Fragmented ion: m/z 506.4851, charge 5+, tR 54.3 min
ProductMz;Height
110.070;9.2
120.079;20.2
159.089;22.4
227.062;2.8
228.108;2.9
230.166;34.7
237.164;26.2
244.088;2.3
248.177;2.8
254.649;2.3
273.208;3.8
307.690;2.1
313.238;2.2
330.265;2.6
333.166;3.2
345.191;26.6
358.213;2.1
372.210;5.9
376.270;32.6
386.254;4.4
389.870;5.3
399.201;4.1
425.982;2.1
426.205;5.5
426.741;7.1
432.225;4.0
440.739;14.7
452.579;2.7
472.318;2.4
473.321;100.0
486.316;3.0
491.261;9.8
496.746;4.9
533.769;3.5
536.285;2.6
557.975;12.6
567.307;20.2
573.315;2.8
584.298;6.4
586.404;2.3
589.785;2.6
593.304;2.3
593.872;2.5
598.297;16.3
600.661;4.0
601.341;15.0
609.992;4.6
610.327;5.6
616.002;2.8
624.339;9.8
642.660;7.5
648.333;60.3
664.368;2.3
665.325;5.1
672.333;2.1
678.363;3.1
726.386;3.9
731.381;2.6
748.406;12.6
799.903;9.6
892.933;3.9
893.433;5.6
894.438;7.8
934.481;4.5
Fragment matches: Imm-H (110.070), Imm-F (120.079), Imm-W (159.089), tag ion (230.166), y_2^2 (237.164), int QD (244.088), b_3^2 (307.690), b_1 (345.191), b_4^2 (372.210), y_1 (376.270), b_7^3 (399.201), b_5-NH3^2 (432.225), b_5^2 (440.739), y_2 (473.321), int K(tmt)Q (486.316), b_6-NH3^2 (496.746), int IREH (536.285), b_9^3 (567.307), y_3 (586.404), b_7-NH3^2 (589.785), y_6^2 (593.872), b_7^2 (598.297), int K(tmt)QD (601.341), b_10^3 (609.992), b_10^3 13C (610.327), b_11^3 (648.333), b_4-NH3 (726.386), int FK(tmt)QD (748.406)
Sequences that fit:
#1 (tmt)-DIREHEWFK(tmt)QDLPK(tmt): 0.99
Mods: a TMT 6/10/11-plex tag on the N-terminus, a TMT 6/10/11-plex tag on K9 and a TMT 6/10/11-plex tag on K14 | Elemental formula: C108[13C]12H185N26[15N]3O30 | Precursor mass error: -10.4 ppm | Matched intensity: 74% | Bonds covered: 11 of 13 | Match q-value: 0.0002 | Source protein: 5'-AMP-activated protein kinase catalytic subunit alpha-1 (Prkaa1, Q5EG47) | Protein positions: 272-285 | Measured neutral mass: 2527.389 Da

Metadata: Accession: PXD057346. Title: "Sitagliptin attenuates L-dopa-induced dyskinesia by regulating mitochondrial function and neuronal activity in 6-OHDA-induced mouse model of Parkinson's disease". The specimen is from Mus musculus. Striatal proteins digested on S-Trap with trypsin/LysC, TMT 11-plex labelled, pooled, high-pH reversed-phase fractionated into 24 fractions; nanoLC on C18 with Orbitrap Exploris 240 plus FAIMS Pro (CV -45/-60), HCD MS/MS. Conditions of this sample: run type: fraction series; material: striatum; mixed conditions: vehicle + L-dopa and sitagliptin + L-dopa; fraction: fraction 05. Cleaved with trypsin. Note that the data were acquired on Orbitrap Exploris 240 with HCD fragmentation.